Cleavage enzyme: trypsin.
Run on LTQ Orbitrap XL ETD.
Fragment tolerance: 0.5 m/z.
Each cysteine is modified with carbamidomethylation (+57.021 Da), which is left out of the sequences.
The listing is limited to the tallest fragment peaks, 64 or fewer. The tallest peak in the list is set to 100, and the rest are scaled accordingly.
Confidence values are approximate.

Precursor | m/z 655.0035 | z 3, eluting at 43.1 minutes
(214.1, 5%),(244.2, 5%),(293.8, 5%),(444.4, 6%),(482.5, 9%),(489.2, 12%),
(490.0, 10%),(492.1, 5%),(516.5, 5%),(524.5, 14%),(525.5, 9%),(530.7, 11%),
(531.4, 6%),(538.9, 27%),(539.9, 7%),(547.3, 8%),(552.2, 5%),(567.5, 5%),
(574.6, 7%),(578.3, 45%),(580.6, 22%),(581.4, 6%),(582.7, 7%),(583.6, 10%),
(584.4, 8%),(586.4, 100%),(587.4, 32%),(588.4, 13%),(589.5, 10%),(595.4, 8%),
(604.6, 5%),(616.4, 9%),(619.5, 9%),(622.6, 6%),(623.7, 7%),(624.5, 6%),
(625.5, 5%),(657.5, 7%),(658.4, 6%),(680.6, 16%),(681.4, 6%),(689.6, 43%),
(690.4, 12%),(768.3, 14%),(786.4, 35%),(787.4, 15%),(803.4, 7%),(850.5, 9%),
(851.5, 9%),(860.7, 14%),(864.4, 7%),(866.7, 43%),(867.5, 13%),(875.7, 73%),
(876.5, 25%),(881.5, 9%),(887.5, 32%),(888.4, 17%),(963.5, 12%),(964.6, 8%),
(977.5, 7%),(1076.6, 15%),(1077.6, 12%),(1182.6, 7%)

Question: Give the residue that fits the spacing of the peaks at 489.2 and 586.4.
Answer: Gap of 97.2 observed, consistent with residue mass 97.1 for proline (P).

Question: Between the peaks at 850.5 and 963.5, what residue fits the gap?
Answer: The residue mass of leucine or isoleucine (L/I) is 113.1, which matches the gap of 113.0.

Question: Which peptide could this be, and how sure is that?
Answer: VNPESHSVLLTEAPMNPK
Estimated probability: 99%

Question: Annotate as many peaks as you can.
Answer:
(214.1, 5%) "b2",(244.2, 5%) "y2",(293.8, 5%) "y5++",(444.4, 6%) "y8++",(482.5, 9%) "b9++",(489.2, 12%) "y4",
(490.0, 10%) "?",(492.1, 5%) "?",(516.5, 5%) "?",(524.5, 14%) "?",(525.5, 9%) "?",(530.7, 11%) "?",
(531.4, 6%) "?",(538.9, 27%) "b10++",(539.9, 7%) "?",(547.3, 8%) "?",(552.2, 5%) "?",(567.5, 5%) "?",
(574.6, 7%) "?",(578.3, 45%) "?",(580.6, 22%) "b11-H2O++",(581.4, 6%) "?",(582.7, 7%) "?",(583.6, 10%) "?",
(584.4, 8%) "?",(586.4, 100%) "y5",(587.4, 32%) "y5 iso1",(588.4, 13%) "?",(589.5, 10%) "?",(595.4, 8%) "?",
(604.6, 5%) "?",(616.4, 9%) "?",(619.5, 9%) "?",(622.6, 6%) "?",(623.7, 7%) "?",(624.5, 6%) "?",
(625.5, 5%) "?",(657.5, 7%) "y6",(658.4, 6%) "?",(680.6, 16%) "b13-H2O++",(681.4, 6%) "?",(689.6, 43%) "b13++",
(690.4, 12%) "?",(768.3, 14%) "y7-H2O",(786.4, 35%) "y7",(787.4, 15%) "y7 iso1",(803.4, 7%) "b15++",(850.5, 9%) "b8",
(851.5, 9%) "?",(860.7, 14%) "b16++",(864.4, 7%) "?",(866.7, 43%) "?",(867.5, 13%) "?",(875.7, 73%) "y16++",
(876.5, 25%) "?",(881.5, 9%) "?",(887.5, 32%) "y8",(888.4, 17%) "y8 iso1",(963.5, 12%) "b9",(964.6, 8%) "b9 iso1",
(977.5, 7%) "?",(1076.6, 15%) "b10",(1077.6, 12%) "b10 iso1",(1182.6, 7%) "?"

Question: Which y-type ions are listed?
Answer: y2, y4, y5, y6, y7, y8 and y16.

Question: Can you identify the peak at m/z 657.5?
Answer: Peak at m/z 657.5, assigned y6: the last 6 residues (APMNPK), charge 1+.